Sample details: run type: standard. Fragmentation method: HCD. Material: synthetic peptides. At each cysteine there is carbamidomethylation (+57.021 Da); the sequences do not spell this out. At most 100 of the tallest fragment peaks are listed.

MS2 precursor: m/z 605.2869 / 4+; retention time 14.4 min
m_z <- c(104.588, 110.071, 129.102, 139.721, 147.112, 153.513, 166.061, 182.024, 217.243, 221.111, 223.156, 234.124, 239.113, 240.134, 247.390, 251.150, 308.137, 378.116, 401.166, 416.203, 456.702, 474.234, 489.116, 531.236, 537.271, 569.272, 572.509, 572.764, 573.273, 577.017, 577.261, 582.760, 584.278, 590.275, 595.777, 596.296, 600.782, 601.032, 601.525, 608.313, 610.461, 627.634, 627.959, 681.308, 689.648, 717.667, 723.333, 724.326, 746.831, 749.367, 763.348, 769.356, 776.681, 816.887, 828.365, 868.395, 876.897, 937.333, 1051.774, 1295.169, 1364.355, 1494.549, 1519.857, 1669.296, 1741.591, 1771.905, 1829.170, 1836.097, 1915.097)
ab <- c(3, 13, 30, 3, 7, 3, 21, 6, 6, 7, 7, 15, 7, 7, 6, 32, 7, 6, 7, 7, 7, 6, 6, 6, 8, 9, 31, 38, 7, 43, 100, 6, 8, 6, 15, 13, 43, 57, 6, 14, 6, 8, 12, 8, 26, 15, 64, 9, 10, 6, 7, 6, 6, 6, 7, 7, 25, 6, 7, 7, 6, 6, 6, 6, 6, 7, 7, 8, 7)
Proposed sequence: IHTGEKPYHCNQCGKAFSQR, probable, 90%
Elemental formula: C102H156N34O31S2
Calculated monoisotopic mass: 2417.1117 Da
Mass error: +2.8 ppm
Explained intensity: 41%
Neutral mass: 2417.118 Da
Residues the ladder does not order: G4-E5, H9-K15, F17-R20
Fragment assignments: immonium H 110.071; a2 223.156; b2 251.150; y4 537.271; y19(4+) 577.017; precursor-H2O(4+) 600.782; precursor-NH3(4+) 601.032; y5 608.313; y15(3+) 627.634; b16(3+) 627.959; y17(3+) 689.648; y18(3+) 723.333; b12-H2O(2+) 724.326; y12(2+) 746.831; y13(2+) 828.365; y14(2+) 876.897